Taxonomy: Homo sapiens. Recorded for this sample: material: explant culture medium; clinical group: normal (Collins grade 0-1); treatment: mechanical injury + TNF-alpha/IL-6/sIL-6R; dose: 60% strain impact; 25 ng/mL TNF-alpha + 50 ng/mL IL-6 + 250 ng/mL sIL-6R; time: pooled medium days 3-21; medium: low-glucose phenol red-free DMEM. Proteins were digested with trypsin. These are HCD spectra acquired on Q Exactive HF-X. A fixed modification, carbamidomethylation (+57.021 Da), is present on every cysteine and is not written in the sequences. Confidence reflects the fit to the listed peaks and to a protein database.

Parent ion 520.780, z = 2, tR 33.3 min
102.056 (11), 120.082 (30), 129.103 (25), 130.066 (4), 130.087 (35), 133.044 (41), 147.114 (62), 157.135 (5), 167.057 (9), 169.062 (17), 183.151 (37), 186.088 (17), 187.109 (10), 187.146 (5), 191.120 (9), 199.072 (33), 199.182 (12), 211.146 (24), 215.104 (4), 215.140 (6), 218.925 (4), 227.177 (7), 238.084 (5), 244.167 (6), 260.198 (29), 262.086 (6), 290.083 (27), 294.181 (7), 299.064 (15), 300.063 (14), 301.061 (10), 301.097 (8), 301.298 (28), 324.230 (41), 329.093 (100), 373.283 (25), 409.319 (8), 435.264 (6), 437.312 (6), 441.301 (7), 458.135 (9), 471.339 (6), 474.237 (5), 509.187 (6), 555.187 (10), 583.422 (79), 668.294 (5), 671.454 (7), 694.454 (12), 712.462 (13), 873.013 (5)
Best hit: (-17.03)-QGCEPILIK [99%]
PTMs: cyclisation to pyroglutamate on the N-terminus | Molecular formula: C46H77N11O14S | Theoretical neutral mass: 1039.5372 Da | Intensity explained: 70% | Bonds covered: 7 of 8 | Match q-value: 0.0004 | Source protein: Secreted frizzled-related protein 3 (FRZB, Q92765) | Protein positions: 117-125 | Observed mass: 1039.545 Da | Residues whose order the peaks leave open: Q1-G2
Peaks accounted for:
102.056 11 immonium E
120.082 30 ?
129.103 25 y1-18
130.066 4 ?
130.087 35 y1-17
133.044 41 immonium C(cam)
147.114 62 y1
157.135 5 ?
167.057 9 ?
169.062 17 b2
183.151 37 internal-PI-28
186.088 17 ?
187.109 10 ?
187.146 5 ?
191.120 9 ?
199.072 33 ?
199.182 12 internal-IL-28
211.146 24 internal-PI
215.104 4 ?
215.140 6 ?
218.925 4 ?
227.177 7 internal-IL
238.084 5 ?
244.167 6 ?
260.198 29 y2
262.086 6 internal-CE-28
290.083 27 internal-CE
294.181 7 ?
299.064 15 ?
300.063 14 ?
301.061 10 ?
301.097 8 a3
301.298 28 ?
324.230 41 internal-PIL
329.093 100 b3
373.283 25 y3
409.319 8 ?
435.264 6 ?
437.312 6 internal-PILI
441.301 7 ?
458.135 9 b4
471.339 6 ?
474.237 5 ?
509.187 6 ?
555.187 10 b5
583.422 79 y5
668.294 5 ?
671.454 7 ?
694.454 12 y6-18
712.462 13 y6
873.013 5 ?